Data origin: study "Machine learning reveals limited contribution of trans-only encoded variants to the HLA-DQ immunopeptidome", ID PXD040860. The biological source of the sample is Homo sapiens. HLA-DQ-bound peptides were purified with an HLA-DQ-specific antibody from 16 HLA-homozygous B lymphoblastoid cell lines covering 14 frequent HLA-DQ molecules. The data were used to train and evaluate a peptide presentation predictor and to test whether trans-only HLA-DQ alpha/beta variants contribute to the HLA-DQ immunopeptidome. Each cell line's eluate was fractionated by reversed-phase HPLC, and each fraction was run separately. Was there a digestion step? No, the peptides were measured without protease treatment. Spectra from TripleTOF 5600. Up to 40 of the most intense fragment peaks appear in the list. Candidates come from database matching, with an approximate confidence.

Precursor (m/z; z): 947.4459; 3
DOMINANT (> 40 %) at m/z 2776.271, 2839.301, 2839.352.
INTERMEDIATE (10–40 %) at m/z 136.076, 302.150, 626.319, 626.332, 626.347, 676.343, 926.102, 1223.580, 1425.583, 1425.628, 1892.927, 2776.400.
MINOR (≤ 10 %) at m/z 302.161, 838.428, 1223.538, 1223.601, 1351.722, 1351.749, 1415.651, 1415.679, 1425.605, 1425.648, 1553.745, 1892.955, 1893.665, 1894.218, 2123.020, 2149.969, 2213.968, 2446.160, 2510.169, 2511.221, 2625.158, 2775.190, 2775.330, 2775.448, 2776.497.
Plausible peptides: {"VDDTQFVRFDSDAASQRM[Oxidation]EPRAPW": "60%"}
Observed mass: 2839.316 Da
Interpreted peaks: {"y2": 302.150, "y5": 626.347, "y7-CH4SO": 838.428, "b10": 1223.580, "y12": 1415.679, "b12": 1425.628, "y14-CH4SO": 1553.745, "y21": 2511.221}